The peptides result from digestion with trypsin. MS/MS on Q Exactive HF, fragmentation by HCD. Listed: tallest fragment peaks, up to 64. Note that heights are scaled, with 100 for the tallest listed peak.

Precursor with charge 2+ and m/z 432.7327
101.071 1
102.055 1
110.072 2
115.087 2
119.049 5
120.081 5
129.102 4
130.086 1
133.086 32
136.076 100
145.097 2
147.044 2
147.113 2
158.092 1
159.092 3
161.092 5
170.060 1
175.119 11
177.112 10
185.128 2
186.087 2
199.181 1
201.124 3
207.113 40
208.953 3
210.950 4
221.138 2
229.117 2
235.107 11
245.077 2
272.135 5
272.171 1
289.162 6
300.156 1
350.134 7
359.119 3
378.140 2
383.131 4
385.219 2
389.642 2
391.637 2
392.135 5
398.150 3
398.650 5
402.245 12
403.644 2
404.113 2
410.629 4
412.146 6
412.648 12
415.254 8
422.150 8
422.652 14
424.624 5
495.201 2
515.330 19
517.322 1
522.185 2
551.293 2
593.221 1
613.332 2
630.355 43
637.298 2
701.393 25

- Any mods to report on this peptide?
  No, none.

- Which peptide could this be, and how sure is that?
  YADLINR 0.99

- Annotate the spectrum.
  y_1 = 175.119, y_2 = 289.162, y_3 = 402.245, y_4 = 515.330, y_5 = 630.355, y_6 = 701.393, b_2 = 235.107, b_3 = 350.134, y_1-NH3 = 158.092, y_2-NH3 = 272.135, y_3-NH3 = 385.219, y_5-NH3 = 613.332, a_2 = 207.113, int(DL-CO) = 201.124, int(DL) = 229.117, int(ADL) = 300.156, imm(Y) = 136.076

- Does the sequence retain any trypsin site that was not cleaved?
  It has none.